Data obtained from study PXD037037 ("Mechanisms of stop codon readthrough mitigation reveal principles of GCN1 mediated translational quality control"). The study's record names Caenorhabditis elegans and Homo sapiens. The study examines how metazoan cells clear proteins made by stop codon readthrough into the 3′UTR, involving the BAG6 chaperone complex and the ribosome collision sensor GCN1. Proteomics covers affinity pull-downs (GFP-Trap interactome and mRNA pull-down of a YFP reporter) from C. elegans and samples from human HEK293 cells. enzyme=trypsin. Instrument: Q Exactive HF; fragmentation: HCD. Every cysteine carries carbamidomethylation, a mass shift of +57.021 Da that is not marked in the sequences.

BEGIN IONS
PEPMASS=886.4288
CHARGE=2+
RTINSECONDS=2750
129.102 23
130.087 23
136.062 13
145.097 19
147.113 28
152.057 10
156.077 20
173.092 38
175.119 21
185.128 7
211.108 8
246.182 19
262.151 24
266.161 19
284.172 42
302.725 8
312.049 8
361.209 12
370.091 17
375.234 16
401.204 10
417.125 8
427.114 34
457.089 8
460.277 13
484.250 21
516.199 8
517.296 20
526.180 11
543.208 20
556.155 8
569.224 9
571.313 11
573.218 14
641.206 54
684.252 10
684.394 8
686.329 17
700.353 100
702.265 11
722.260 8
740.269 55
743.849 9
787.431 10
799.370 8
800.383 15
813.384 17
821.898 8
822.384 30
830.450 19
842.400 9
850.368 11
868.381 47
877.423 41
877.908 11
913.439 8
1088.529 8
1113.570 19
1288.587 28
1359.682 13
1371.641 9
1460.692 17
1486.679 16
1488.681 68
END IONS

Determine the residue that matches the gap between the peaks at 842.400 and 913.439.
They sit 71.039 apart, and that matches alanine (A) (residue mass 71.037).

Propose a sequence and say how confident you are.
TALDEESIARSDAEHK
Confidence in the match: near certain

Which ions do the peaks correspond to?
147.113 -> y1, 284.172 -> y2, 484.250 -> y4, 842.400 -> y7, 913.439 -> y8, 1113.570 -> y10, 1371.641 -> y12, 686.329 -> y12++, 1486.679 -> y13, 743.849 -> y13++, 800.383 -> y14++, 173.092 -> b2, 401.204 -> b4, 1288.587 -> b12, 1488.681 -> b14, 813.384 -> b15++, 129.102 -> y1-H2O, 130.087 -> y1-NH3, 266.161 -> y2-H2O, 145.097 -> a2, 1460.692 -> a14, 877.423 -> prec-H2O++, 877.908 -> prec-NH3++